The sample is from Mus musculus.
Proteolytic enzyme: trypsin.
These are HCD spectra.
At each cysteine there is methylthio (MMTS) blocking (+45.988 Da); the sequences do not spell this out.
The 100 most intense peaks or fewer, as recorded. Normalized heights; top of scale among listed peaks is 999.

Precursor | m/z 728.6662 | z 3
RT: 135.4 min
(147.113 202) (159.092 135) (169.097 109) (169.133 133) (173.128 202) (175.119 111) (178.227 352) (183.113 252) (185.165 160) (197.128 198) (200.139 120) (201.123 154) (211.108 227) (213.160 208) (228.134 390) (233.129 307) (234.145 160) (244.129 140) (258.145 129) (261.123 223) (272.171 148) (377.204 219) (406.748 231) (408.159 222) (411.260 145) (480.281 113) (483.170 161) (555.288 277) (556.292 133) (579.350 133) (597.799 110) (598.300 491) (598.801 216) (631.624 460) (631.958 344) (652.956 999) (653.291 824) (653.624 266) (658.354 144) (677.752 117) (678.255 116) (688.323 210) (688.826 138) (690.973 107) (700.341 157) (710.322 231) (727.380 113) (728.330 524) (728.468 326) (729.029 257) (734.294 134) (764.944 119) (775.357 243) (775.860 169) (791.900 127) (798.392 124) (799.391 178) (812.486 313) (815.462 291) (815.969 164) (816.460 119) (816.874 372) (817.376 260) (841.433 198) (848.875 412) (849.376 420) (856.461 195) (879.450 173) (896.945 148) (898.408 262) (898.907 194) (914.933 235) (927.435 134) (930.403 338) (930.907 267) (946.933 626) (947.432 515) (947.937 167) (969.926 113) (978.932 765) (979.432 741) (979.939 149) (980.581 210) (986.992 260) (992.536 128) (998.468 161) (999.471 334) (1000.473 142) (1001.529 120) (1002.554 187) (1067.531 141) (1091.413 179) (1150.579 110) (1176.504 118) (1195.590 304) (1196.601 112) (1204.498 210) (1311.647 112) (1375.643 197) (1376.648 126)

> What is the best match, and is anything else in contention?
INPYM[+15.9949]SSPCHIEM[+15.9949]ILTEK 0.99

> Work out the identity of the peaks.
ion	m/z
y1	147.113
a2	200.139
b2-17	211.108
b2	228.134
y2-18	258.145
y3	377.204
internal PYM[+15.9949]	408.159
y16(3+)	652.956
y16(3+) 13C	653.291
y16(3+) 13C2	653.624
y11(2+)	688.323
y11(2+) 13C	688.826
y17(3+)	690.973
y13(2+)	775.357
y13(2+) 13C	775.860
y14-64(2+)	816.874
y14-64(2+) 13C	817.376
y14(2+)	848.875
y14(2+) 13C	849.376
y7	879.450
y15-64(2+)	898.408
y15-64(2+) 13C	898.907
y15(2+)	930.403
y15(2+) 13C	930.907
y16-64(2+)	946.933
y16-64(2+) 13C	947.432
y16-64(2+) 13C2	947.937
y16-18(2+)	969.926
y16(2+)	978.932
y16(2+) 13C	979.432
y16(2+) 13C2	979.939
y8	992.536
y11-64	1311.647
y11	1375.643
y11 13C	1376.648